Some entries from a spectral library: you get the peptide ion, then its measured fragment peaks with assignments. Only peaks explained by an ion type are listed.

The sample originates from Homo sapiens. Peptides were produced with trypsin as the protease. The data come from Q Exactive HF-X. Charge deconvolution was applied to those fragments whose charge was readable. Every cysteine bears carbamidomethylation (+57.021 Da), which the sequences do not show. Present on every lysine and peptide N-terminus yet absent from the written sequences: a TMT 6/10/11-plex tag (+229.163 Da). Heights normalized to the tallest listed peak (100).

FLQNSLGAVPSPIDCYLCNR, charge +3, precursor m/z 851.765
- 1394.618 100 y11
- 1376.598 9 y11-H2O
- 1297.564 6 y10
- 1210.534 35 y9
- 1159.670 8 b9
- 1113.479 8 y8
- 1060.599 49 b8
- 1032.600 11 a8
- 1000.398 32 y7
- 989.562 51 b7
- 932.537 9 b6
- 885.371 36 y6
- 819.456 90 b5
- 801.445 53 b5-H2O
- 791.460 17 a5
- 732.424 32 b4
- 725.340 7 y5
- 618.380 30 b3
- 562.276 6 y4
- 490.322 20 b2
- 449.192 7 y3
- 377.238 11 b1
- 326.171 9 PID internal
- 242.150 5 LQ internal
- 230.170 60 intact tag
- 211.144 5 PI internal
- 201.123 7 SL internal
- 197.128 9 VP internal
- 185.092 12 PS internal
- 183.149 18 PI-CO internal
- 175.119 15 y1
- 169.134 10 VP-CO internal
- 167.081 6 PS-H2O internal
- 157.097 10 PS-CO internal
- 136.076 17 imm. Y
- 120.081 18 imm. F
- 101.071 6 imm. Q
Confidence: high, 99%

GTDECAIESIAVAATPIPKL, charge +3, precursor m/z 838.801
- 1376.657 9 b11
- 1305.619 2 b10
- 1287.610 14 b10-H2O
- 1192.535 25 b9
- 1174.525 44 b9-H2O
- 1105.504 27 b8
- 1039.673 5 y8
- 1021.661 2 y8-H2O
- 976.461 54 b7
- 968.635 7 y7
- 950.623 2 y7-H2O
- 948.467 5 a7
- 897.598 10 y6
- 863.377 77 b6
- 835.383 4 a6
- 796.550 37 y5
- 792.340 16 b5
- 699.497 4 y4
- 665.455 2 PIPK internal
- 632.308 5 b4
- 586.413 100 y3
- 503.267 5 b3
- 489.360 3 y2
- 455.318 6 PK internal
- 330.166 2 IES internal
- 312.156 12 IES-H2O internal
- 272.161 2 SIA internal
- 243.134 4 IE internal
- 242.150 2 AVA internal
- 230.170 17 intact tag
- 217.082 2 TD internal
- 211.144 3 PI internal
- 201.123 5 SI internal
- 199.071 4 TD-H2O internal
- 185.128 2 AI internal
- 183.149 5 PI-CO internal
- 173.128 2 SI-CO internal
- 173.092 2 AT internal
- 171.113 4 AV internal
- 157.133 2 AI-CO internal
- 143.118 2 AV-CO internal
- 133.043 2 imm. C(cam)
- 102.055 3 imm. E
Confidence: high, 99%

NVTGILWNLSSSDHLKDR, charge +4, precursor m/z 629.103
- 1686.877 23 y12
- 1669.852 14 y12-NH3
- 1500.798 47 y11
- 1483.772 15 y11-NH3
- 1386.755 34 y10
- 1273.670 65 y9
- 1255.657 8 y9-H2O
- 1186.639 21 y8
- 1013.600 10 b7
- 897.547 72 y5
- 827.520 53 b6
- 714.436 86 b5
- 686.441 28 a5
- 601.352 89 b4
- 583.341 9 b4-H2O
- 544.330 14 b3
- 526.319 9 b3-H2O
- 443.281 11 b2
- 344.213 11 b1
- 301.130 11 WN internal
- 230.170 31 intact tag
- 175.119 36 y1
- 159.092 100 imm. W
- 110.071 15 imm. H
Confidence: high, 99%